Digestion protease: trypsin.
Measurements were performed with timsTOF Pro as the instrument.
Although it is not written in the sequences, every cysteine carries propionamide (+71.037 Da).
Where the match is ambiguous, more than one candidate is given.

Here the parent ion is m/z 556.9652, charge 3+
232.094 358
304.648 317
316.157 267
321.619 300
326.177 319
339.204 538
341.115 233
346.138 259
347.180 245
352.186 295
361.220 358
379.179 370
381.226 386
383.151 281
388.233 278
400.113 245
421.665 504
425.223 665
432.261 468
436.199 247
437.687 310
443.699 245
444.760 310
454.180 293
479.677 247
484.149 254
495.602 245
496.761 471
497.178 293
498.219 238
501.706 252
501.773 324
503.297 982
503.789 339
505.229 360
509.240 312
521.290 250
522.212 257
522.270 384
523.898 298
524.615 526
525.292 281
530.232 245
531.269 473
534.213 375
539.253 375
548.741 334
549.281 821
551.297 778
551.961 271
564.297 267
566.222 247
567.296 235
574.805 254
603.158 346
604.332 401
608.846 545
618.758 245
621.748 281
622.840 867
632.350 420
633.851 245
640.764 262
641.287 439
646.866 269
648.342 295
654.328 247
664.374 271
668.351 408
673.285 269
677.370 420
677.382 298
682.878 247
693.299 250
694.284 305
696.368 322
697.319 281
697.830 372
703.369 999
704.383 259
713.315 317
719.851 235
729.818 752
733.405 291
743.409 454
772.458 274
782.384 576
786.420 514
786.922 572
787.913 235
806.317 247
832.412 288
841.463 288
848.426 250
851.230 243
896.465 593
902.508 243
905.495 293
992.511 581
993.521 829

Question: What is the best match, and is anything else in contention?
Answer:
#1 PSGHGLKPLDIEFMK (high, 99%)

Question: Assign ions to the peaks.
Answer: 622.840 = b12++, 549.281 = b6, 551.297 = precursor-NH3+++, 425.223 = y3, 992.511 = y8, 782.384 = y6, 786.922 = y14++ iso1, 608.846 = y10-NH3++, 524.615 = y14+++, 786.420 = y14++, 531.269 = b6-H2O, 496.761 = y8++, 677.370 = b7, 379.179 = b4, 505.229 = internal DIEF, 501.773 = b10++, 696.368 = b13++, 436.199 = b5, 495.602 = y13+++